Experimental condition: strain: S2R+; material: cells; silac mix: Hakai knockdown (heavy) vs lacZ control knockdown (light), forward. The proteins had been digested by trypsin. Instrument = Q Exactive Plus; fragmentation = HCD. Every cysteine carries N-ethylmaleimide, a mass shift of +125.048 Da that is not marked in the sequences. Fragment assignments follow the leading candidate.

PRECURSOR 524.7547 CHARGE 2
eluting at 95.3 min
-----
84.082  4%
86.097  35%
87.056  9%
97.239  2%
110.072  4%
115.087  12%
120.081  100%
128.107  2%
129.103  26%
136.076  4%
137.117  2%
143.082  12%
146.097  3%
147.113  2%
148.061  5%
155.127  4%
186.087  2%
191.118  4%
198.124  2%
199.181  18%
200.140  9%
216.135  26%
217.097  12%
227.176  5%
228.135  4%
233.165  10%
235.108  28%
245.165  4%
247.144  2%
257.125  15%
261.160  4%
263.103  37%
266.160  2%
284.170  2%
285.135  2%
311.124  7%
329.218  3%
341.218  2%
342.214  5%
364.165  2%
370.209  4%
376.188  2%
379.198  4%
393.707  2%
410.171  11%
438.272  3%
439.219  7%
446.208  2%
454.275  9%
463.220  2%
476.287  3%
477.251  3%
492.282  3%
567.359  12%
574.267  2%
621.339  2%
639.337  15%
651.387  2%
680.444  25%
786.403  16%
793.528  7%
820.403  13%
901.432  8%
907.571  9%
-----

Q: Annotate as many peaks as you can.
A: Imm-K-NH3 84.082 | Imm-L/I 86.097 | Imm-F 120.081 | Imm-Y 136.076 | y1+ 148.061 | int SK-H2O 198.124 | int SK 216.135 | int FI-CO 233.165 | a2+ 235.108 | int FI 261.160 | b2+ 263.103 | y2+ 311.124 | int ISK 329.218 | int DFI 376.188 | int SKY 379.198 | y6++ 393.707 | b3+ 410.171 | y3+ 439.219 | int DFIS 463.220 | int FISK 476.287 | int ISKY 492.282 | y5+ 639.337 | y6+ 786.403

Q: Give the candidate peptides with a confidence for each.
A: FDFISKYE
Estimated probability: 98%

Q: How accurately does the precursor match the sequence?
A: Taking 524.7529 as the calculated m/z, the error equals +3.4 ppm.